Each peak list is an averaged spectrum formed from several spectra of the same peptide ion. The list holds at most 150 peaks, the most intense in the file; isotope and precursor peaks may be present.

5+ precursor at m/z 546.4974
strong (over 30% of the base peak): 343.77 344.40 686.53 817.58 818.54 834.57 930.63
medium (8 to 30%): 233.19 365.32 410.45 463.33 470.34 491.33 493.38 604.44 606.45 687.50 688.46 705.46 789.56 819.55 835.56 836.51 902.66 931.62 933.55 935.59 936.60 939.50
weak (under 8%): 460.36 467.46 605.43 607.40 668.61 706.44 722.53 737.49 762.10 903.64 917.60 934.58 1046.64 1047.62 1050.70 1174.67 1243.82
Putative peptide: RPPHVVMIPYPAQGHITPMLQFAK
P(correct): 90%
PTMs: none | Matched intensity: 64% | Residues the ladder does not order: R1-V6, P9-I16, F22-K24
Peak assignments: 365.32 [y3+]; 493.38 [y4+]; 606.45 [y5+]; 737.49 [y6+]; 834.57 [y7+]; 935.59 [y8+]; 686.53 [b6+]; 343.77 [b6++]; 817.58 [b7+]; 930.63 [b8+]; 917.60 [y8-H2O+]; 470.34 [b4-H2O+]; 668.61 [b6-H2O+]; 460.36 [a4+]; 789.56 [a7+]; 902.66 [a8+]; 607.40 [y5+ isotope]; 818.54 [b7+ isotope]; 835.56 [y7+ isotope]; 931.62 [b8+ isotope]; 936.60 [y8+ isotope]

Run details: Sample source (organism): Zea mays. Fragmentation method: HCD. Fragment masses are of low resolution, good to about 0.5 m/z.